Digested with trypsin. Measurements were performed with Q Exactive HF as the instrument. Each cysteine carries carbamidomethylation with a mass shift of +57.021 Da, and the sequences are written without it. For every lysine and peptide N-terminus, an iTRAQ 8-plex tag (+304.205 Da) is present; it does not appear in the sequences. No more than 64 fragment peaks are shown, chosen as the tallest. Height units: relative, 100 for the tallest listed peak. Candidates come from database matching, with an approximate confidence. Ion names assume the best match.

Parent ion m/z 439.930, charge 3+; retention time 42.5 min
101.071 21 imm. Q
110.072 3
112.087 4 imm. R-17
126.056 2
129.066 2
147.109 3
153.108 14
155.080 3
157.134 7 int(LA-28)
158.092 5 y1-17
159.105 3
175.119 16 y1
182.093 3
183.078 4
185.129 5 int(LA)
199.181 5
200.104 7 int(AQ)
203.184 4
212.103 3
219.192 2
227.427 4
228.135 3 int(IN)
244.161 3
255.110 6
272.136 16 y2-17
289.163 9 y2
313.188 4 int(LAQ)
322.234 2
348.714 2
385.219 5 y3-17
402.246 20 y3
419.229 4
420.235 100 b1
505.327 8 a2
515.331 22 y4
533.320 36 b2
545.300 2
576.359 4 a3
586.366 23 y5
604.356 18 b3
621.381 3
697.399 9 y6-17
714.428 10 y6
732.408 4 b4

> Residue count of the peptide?
Peptide length = 9 residues.

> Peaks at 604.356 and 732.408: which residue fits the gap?
It works out to 128.052, which fits glutamine (Q) (residue mass 128.059).

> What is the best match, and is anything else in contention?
{"DLAQALINR": "99%"}

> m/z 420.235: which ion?
The annotation at m/z 420.235 is b1, which stands for the first residue (D), charge 1+.

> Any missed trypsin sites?
It has none.

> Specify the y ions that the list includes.
y1, y2, y3, y4, y5 and y6.